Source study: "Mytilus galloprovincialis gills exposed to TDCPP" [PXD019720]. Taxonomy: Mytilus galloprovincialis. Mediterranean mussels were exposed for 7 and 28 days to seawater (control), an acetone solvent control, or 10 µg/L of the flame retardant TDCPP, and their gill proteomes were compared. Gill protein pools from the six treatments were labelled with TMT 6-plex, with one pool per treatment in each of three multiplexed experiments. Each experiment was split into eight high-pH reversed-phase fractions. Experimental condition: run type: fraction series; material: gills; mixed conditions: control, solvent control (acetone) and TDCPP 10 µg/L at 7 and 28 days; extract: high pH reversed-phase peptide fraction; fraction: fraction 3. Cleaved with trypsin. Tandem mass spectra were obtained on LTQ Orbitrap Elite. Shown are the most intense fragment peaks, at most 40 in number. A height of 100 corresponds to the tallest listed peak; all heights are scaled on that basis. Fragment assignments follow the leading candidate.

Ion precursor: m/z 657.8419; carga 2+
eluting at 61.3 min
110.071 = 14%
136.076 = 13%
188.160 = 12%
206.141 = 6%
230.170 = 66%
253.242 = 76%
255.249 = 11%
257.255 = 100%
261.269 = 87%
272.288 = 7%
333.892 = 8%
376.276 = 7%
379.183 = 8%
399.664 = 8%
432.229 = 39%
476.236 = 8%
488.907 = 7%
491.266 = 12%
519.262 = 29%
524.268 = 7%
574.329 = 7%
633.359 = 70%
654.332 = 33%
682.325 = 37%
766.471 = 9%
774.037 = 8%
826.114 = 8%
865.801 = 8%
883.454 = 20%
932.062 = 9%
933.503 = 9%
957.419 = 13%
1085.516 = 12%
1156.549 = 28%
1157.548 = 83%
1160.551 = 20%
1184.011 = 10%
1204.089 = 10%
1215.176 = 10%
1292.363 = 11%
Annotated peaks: 136.08 = immonium Y, 230.17 = whole tag, 376.28 = y1, 432.23 = b2, 491.27 = a3, 519.26 = b3, 633.36 = y3, 654.33 = a4, 682.33 = b4, 883.45 = y5
Top candidate: [TMT6plex]-SDSYPC[Carbamidomethyl]K[TMT6plex]
Confidence in the match: 90%
PTMs: a TMT 6/10/11-plex tag on the N-terminus, carbamidomethylation on C6 and a TMT 6/10/11-plex tag on K7
Calculated mass: 1313.6691 Da
Bonds covered: 4 of 6
From protein: Contactin 1 (MGAL_10B010122, A0A8B6E9I2)
Position in protein: 1129-1135
Order taken from the database: S1-D2, P5-C6